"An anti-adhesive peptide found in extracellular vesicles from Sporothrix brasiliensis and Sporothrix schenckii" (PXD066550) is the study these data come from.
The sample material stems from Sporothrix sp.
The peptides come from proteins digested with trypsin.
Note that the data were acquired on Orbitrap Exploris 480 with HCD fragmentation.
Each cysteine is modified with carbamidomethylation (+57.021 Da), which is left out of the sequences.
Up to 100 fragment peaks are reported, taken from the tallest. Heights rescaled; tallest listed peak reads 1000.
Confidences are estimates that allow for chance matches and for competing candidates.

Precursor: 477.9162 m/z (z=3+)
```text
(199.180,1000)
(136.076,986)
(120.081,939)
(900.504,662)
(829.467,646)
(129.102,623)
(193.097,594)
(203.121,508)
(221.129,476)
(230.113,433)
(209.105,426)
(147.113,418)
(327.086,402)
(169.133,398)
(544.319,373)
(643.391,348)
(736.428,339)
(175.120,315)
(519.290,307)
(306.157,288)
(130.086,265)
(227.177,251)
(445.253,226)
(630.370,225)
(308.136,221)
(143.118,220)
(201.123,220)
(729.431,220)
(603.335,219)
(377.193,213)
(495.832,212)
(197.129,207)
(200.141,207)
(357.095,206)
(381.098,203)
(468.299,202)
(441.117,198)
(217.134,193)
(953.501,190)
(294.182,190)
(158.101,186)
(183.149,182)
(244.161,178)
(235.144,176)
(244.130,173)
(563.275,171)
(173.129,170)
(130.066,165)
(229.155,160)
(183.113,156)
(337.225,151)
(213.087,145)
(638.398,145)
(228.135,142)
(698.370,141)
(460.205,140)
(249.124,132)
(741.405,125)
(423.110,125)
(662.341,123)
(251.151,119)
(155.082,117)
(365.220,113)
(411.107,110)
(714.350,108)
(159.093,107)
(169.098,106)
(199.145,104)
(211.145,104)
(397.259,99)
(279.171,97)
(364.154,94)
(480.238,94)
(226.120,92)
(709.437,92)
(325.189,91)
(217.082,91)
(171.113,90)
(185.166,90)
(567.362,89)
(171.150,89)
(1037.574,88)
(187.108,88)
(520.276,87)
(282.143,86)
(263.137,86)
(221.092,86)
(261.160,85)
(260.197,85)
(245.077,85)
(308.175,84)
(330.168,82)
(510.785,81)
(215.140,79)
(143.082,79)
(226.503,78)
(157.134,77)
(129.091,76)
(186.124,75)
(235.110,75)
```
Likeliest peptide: MVTFDEAAVAHLK (90%)
Modified residues: none
Calculated monoisotopic mass: 1430.7228 Da
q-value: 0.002
Protein match: methylisocitrate lyase (ICL2, A0ABP0E3U7)
Location: 375-387
Observed mass: 1430.727 Da
Fragment matches: 147.113: y1 | 260.197: y2 | 397.259: y3 | 567.362: y5 | 638.398: y6 | 709.437: y7 | 953.501: y9 | 129.102: y1-H2O | 130.086: y1-NH3 | 203.121: a2 | 120.081: Imm-F
Looks chimeric with: LLPAHAWVVNVGR, 3+, precursor 477.95. Ions: 175.120: y1 | 227.177: b2 | 445.253: y4 | 544.319: y5 | 643.391: y6 | 829.467: y7 | 900.504: y8